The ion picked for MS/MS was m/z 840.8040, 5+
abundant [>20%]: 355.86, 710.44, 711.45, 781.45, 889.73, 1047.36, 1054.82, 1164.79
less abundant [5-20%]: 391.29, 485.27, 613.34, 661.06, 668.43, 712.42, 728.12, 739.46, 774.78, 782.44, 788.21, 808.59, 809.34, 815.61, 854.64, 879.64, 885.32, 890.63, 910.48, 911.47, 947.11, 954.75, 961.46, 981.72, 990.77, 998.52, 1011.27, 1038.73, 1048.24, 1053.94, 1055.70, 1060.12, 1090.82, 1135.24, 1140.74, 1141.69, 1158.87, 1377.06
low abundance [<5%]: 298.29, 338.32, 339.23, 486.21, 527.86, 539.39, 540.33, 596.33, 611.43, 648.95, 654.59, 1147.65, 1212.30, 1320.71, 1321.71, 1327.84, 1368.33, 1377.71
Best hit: N[Deamidated]PFNKPNIETGENHN[Deamidated]GQSISNENDVKPISIEAPQFYR (0.20); alternatively NPFN[Deamidated]KPNIETGENHN[Deamidated]GQSISNENDVKPISIEAPQFYR (0.10); alternatively NPFNKPN[Deamidated]IETGENHN[Deamidated]GQSISNENDVKPISIEAPQFYR (0.10); alternatively NPFNKPNIETGEN[Deamidated]HN[Deamidated]GQSISNENDVKPISIEAPQFYR (0.10)
The doubt is over which residue is modified.
Precursor neutral mass: 4198.984 Da
Interpreted peaks (top candidate): 338.32 is y2; 355.86 is y5++; 391.29 is y6++; 485.27 is y3; 596.33 is y4-NH3; 613.34 is y4; 661.06 is y11++ or b18+++; 710.44 is y5; 711.45 is y5 isotope; 774.78 is y13++; 781.45 is y6; 782.44 is y6 isotope; 885.32 is b24+++; 910.48 is y7; 911.47 is y7 isotope; 1038.73 is b19-H2O++; 1047.36 is b19++; 1053.94 is y18++ or b29-H2O+++; 1140.74 is b31+++; 1320.71 is y11; 1321.71 is y11 isotope

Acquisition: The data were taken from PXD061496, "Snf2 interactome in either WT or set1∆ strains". The sample was taken from Saccharomyces cerevisiae. The study asks whether the histone H3K4 methyltransferase complex SET1C/COMPASS interacts with and methylates the SWI/SNF remodeler subunit Snf2 in vivo. GFP-tagged Snf2 was affinity-purified with GFP nanobodies from wild-type and set1 deletion yeast strains (three biological replicates each, plus untagged controls), and co-purifying proteins and modifications were identified by LC-MS/MS. Digested with trypsin. Acquired on Orbitrap Fusion. Fragment masses are of low resolution, good to about 0.5 m/z.